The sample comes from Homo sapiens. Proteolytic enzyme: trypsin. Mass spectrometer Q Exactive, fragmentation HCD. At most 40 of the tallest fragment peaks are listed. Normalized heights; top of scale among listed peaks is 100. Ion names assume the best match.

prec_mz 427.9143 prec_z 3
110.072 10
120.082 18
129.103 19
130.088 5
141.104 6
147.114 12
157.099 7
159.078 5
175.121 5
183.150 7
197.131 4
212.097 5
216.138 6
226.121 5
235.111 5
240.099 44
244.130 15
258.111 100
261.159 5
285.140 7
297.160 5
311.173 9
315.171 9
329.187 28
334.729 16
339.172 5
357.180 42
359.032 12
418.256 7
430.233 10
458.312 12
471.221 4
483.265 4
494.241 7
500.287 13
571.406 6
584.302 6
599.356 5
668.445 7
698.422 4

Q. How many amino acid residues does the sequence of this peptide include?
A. Residue count: 11.

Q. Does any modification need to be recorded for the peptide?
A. No reportable modification.

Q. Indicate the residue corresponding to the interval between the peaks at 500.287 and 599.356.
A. gap=99.069; residue=valine (V); residue mass=99.068

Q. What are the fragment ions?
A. 147.11 -> y1 +K | 261.16 -> y2 +N | 500.29 -> y5 +PAA | 599.36 -> y6 +V | 698.42 -> y7 +V | 584.30 -> b4 | 129.10 -> y1-H2O | 130.09 -> y1-NH3 | 244.13 -> y2-NH3 | 315.17 -> y3-NH3 | 483.27 -> y5-NH3 | 471.22 -> internal-WFH | 110.07 -> imm. H | 120.08 -> imm. F

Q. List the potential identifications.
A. IWFHVVPAANK
ID confidence: confident, 99%

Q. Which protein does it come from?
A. Partitioning defective 3 homolog (PARD3, Q8TEW0), residues 353 to 363.

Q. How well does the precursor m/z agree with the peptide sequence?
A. We calculate m/z 427.9083, so the error is +14.1 ppm.

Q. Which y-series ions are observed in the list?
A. y1, y2, y5, y6 and y7.